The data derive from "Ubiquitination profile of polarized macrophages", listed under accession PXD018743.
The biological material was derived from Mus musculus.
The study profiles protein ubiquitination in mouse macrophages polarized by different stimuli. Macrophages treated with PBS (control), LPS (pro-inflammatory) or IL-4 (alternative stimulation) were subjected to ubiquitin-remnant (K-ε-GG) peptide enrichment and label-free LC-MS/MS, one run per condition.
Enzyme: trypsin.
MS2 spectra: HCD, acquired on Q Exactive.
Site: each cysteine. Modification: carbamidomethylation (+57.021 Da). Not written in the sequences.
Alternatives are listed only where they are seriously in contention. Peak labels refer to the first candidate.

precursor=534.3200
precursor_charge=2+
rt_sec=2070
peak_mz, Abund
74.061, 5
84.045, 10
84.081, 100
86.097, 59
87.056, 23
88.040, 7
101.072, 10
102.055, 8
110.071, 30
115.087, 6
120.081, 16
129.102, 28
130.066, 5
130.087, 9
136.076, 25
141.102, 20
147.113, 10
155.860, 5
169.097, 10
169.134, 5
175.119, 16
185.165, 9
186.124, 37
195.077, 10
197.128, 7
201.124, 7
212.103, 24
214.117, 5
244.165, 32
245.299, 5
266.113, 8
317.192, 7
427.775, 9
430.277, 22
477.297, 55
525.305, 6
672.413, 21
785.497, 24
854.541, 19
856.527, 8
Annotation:
* 86.097 = imm(L/I)
* 477.297 = y8 2+
* 785.497 = y6
* 212.103 = b2
* 87.056 = a1
* 430.277 = y4
* 672.413 = y5
* 175.119 = y1
* 195.077 = b2-NH3
* 856.527 = y7
* 266.113 = b3-NH3
* 317.192 = y3
Possible sequences: {"NPALK[GG]LAAR": "99%"}
Molecular formula: C46H82N16O13 | Theoretical neutral mass: 1066.6247 Da | Matched intensity: 38% | Cleavages seen: 7 of 8 | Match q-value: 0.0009 | Taxon: Mus musculus | Neutral mass: 1066.625 Da